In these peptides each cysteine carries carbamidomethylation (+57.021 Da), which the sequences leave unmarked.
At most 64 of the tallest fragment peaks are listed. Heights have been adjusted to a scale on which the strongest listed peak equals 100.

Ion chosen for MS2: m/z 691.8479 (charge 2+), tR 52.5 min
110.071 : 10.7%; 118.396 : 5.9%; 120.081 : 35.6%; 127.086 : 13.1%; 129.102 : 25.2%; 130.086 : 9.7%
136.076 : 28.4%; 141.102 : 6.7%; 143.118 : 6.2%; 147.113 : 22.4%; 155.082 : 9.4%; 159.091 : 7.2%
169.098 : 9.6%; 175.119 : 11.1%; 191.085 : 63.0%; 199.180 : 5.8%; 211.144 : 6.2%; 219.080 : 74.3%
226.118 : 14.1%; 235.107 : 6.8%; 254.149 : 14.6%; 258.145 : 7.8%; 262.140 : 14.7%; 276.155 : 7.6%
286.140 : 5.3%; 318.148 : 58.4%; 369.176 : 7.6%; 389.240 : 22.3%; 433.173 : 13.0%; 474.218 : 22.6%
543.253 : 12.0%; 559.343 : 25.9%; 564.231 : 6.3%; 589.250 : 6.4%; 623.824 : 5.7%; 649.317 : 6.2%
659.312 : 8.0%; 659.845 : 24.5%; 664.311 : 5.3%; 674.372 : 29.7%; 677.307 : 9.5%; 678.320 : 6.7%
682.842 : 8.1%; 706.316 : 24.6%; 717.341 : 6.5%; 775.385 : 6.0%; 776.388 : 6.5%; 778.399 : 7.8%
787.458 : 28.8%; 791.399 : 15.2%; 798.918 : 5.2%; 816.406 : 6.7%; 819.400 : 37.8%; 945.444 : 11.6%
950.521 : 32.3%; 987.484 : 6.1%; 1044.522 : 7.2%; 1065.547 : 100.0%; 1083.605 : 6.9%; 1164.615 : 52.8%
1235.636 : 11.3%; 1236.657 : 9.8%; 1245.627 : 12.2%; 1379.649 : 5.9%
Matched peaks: y(1) (147.113) | y(2) (276.155) | y(3) (389.240) | y(5) (559.343) | y(6) (674.372) | y(7) (787.458) | y(8) (950.521) | y(9) (1065.547) | y(10) (1164.615) | b(2) (219.080) | b(3) (318.148) | b(4) (433.173) | y(1)-H2O (129.102) | y(1)-NH3 (130.086) | y(2)-H2O (258.145) | b(2)-CH4SO (155.082) | b(3)-CH4SO (254.149) | b(4)-CH4SO (369.176) | a(2) (191.085) | p-CH4SO(2+) (659.845) | p-H2O(2+) (682.842) | internal AVD (286.140) | immonium Y (136.076)
Candidate: M(ox)AVDYIDGILEK
Probability: 99%
Modified residues: oxidation on M1
Formula: C61H99N13O21S
Theoretical neutral mass: 1381.6799 Da
Precursor mass error: +1.0 ppm
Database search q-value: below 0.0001
Measured neutral mass: 1381.681 Da

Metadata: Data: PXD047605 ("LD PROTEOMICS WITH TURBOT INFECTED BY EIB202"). The biological source of the sample is Scophthalmus maximus. Conditions of this sample: material: liver lipid droplets; time: 48 hours post-injection; treatment: PBS injection (control). Digestion protease: trypsin. The instrument in this experiment was Q Exactive HF; ions were fragmented by HCD.